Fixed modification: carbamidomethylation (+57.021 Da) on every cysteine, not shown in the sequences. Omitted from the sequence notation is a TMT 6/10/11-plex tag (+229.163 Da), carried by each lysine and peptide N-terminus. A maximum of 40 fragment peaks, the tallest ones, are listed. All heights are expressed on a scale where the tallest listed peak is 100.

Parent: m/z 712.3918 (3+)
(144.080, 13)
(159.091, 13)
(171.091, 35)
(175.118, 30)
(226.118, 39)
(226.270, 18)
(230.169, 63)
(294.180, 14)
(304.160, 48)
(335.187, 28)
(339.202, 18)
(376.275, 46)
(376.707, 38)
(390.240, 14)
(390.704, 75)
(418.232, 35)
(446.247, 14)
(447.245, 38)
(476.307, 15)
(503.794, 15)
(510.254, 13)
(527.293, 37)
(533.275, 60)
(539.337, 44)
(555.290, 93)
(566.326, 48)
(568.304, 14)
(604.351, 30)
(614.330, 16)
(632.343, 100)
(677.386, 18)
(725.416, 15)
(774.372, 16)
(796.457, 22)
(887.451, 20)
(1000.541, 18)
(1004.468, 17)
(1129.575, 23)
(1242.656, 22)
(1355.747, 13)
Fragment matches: y_1 (175.118), y_2 (304.160), y_6 (774.372), y_7 (887.451), y_8 (1000.541), y_9 (1129.575), y_10 (1242.656), y_11 (1355.747), b_2 (418.232), b_3 (555.290), b_5 2+ (390.704), b_6 2+ (447.245), b_8 2+ (568.304), a_2 (390.240), a_3 (527.293), internal PQ (226.118), internal PQL (339.202), tag ion (230.169)
First choice: GMHPQLLELLNQLDER, 90%
Modifications: only the fixed ones | Molecular formula: C90[13C]4H156N25[15N]O28S | Error: +6.0 ppm | Explained intensity: 49% | Bond coverage: 10 of 15 | Source protein: Hepatocyte growth factor-regulated tyrosine kinase substrate (HGS, O14964) | Neutral mass: 2134.154 Da

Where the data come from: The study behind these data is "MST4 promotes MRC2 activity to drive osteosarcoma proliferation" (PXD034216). The origin of the sample is Homo sapiens. Proteins were digested with trypsin. Fragmentation by HCD; spectra measured on Orbitrap Fusion.